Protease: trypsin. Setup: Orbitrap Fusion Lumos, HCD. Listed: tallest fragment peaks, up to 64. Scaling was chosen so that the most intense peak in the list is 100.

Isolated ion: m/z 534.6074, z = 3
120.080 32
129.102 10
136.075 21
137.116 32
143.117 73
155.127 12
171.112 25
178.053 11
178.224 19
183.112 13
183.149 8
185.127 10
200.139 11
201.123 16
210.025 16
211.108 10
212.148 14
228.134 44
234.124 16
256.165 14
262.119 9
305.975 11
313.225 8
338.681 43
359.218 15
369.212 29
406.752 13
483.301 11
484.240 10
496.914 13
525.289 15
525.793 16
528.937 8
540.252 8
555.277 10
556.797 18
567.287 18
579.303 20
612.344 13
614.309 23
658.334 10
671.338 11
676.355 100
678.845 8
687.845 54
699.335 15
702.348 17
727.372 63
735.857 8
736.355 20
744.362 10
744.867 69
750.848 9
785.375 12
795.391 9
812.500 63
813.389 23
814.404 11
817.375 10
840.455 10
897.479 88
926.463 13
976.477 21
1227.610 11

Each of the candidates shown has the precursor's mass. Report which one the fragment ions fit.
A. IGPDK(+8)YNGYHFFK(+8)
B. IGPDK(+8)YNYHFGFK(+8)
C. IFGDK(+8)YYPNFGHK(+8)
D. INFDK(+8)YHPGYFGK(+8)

Which one? D, INFDK(+8)YHPGYFGK(+8). Matched b and y ion counts: 3 for A, 4 for B, 3 for C and 14 for D.

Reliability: firm
Assigned peaks: immonium F = 120.080, immonium Y = 136.075, y1-H2O = 137.116, y1 = 155.127, a2 = 200.139, b2-NH3 = 211.108, y2 = 212.148, b2 = 228.134, int. NF-CO = 234.124, int. NF = 262.119, y6²⁺ = 338.681, y3 = 359.218, y12³⁺ = 496.914, prec-NH3³⁺ = 528.937, y9²⁺ = 556.797, y5 = 579.303, y10²⁺ = 614.309, y6 = 676.355, y11-H2O²⁺ = 678.845, y11²⁺ = 687.845, y12-H2O²⁺ = 735.857, y12-NH3²⁺ = 736.355, y12²⁺ = 744.867, b7 = 926.463, y8 = 976.477, y10 = 1227.610